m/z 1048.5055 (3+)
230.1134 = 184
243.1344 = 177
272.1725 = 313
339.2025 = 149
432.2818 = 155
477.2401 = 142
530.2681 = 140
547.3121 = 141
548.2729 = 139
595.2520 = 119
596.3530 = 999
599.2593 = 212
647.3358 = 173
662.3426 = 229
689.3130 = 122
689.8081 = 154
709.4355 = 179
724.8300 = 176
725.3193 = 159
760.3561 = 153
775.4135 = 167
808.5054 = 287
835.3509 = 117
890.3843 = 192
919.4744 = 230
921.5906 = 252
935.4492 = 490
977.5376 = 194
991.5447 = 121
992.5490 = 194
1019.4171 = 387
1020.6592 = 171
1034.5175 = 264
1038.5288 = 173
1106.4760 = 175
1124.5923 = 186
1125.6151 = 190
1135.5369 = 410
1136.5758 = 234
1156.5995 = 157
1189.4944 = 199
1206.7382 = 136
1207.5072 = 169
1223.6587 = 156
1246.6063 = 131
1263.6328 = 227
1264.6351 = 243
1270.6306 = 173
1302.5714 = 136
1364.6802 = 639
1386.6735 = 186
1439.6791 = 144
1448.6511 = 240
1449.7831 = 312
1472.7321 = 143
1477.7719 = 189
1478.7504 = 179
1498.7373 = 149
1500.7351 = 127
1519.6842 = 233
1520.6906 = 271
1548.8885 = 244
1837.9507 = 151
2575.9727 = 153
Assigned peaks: 432.2818 y4, 547.3121 y5, 662.3426 y6, 775.4135 y7, 935.4492 y8, 1034.5175 y9, 1263.6328 y11, 1364.6802 y12, 1477.7719 y13, 599.2593 b5, 890.3843 b7, 1019.4171 b8, 1106.4760 b9, 1207.5072 b10, 689.3130 b12^2, 1448.6511 b13, 724.8300 b13^2, 1519.6842 b14, 760.3561 b14^2, 1246.6063 y11-NH3, 1264.6351 y23-NH3^2, 1189.4944 b10-H2O, 595.2520 b10-H2O^2, 1302.5714 b11-H2O, 1520.6906 b14 iso1
Peptide call: GQFHEYQESTIGAAFLTQTVC[Carbamidomethyl]LDDATIK
Confidence in the match: 99%
Modified residues: carbamidomethylation on C21
Elemental formula: C138H211N35O47S
Calculated mass: 3142.4917 Da
Mass error: +0.9 ppm
Matched intensity: 41%
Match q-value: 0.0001
Measured neutral mass: 3142.495 Da
Order taken from the database: G1-E5, Y6-Q7, I11-G12, Q18-T19, A25-K28
Likely also present: ELYAAVENADVIVIPAGVPR, charge 2, m/z 1048.58; its peaks: 243.1344 b2, 272.1725 y2, 477.2401 b4, 548.2729 b5, 596.3530 y6, 709.4355 y7, 808.5054 y8, 921.5906 y9, 1020.6592 y10, 1548.8885 y15

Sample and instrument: Digestion protease: trypsin. Fragmentation: HCD.